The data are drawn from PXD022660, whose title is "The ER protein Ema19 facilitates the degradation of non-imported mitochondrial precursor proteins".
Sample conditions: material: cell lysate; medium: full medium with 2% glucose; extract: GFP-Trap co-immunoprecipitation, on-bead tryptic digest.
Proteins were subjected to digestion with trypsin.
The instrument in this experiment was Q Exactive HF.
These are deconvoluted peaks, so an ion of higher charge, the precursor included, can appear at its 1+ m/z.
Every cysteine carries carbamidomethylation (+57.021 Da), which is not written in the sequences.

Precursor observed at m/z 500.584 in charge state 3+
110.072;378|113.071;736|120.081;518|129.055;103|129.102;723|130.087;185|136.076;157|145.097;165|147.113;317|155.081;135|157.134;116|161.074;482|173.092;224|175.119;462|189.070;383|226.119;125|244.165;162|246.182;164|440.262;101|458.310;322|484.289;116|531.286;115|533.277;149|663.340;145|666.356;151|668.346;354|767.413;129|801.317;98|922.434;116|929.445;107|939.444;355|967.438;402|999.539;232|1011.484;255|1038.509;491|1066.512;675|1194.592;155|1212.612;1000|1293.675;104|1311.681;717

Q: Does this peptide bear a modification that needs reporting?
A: Modifications to report: none.

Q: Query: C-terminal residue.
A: That is lysine (K).

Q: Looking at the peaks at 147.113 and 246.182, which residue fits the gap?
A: The residue mass of valine (V) is 99.068, which matches the gap of 99.069.

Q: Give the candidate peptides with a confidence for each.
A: GMVFNREPEGHVK (near certain, 99%)

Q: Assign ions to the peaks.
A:
- 110.072: imm H
- 120.081: imm F
- 129.102: y1-H2O
- 130.087: y1-NH3
- 147.113: y1
- 161.074: a2
- 189.070: b2
- 246.182: y2
- 440.262: y4
- 533.277: y9²⁺
- 666.356: y6
- 1194.592: y10-H2O
- 1212.612: y10
- 1293.675: y11-H2O
- 1311.681: y11

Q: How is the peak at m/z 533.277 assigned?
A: Ion y9²⁺ is the peak at m/z 533.277: the last 9 residues (NREPEGHVK), charge 2+.

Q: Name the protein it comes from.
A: T-complex protein 1 subunit theta (CCT8, P47079, Saccharomyces cerevisiae), residues 225 to 237.